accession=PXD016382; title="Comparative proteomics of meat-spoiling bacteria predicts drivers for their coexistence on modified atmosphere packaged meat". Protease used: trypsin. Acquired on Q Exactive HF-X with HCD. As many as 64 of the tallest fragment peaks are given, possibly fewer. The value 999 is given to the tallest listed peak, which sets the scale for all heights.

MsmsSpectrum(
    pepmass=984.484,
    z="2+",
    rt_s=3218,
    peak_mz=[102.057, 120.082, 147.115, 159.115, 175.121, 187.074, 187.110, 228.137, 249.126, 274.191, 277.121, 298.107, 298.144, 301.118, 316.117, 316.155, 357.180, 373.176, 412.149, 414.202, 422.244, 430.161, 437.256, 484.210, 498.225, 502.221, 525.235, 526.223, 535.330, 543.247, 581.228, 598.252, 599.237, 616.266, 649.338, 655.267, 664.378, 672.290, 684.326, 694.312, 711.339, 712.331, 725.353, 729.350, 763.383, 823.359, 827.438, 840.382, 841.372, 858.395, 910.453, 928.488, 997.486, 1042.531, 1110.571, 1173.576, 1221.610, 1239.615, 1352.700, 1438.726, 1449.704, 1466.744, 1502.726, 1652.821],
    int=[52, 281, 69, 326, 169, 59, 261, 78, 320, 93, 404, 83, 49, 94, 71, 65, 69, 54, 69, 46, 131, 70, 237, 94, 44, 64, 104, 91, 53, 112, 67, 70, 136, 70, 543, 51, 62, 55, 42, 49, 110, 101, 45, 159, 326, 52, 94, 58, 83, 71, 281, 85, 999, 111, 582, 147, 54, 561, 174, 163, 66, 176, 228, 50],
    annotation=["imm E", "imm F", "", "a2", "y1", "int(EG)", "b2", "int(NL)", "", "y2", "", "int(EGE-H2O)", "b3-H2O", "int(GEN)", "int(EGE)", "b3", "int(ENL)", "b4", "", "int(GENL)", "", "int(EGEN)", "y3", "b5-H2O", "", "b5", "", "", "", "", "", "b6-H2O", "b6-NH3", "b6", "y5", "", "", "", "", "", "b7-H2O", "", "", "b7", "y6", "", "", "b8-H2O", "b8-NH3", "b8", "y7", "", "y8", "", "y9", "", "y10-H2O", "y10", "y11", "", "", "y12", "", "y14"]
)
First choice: SVEGENLEISFNPDYVR
Estimated confidence: 99%
Modifications: none
Calculated mass: 1966.9272 Da
Matched intensity: 71%
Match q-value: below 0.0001
Organism: Leuconostoc gelidum
Neutral mass: 1966.953 Da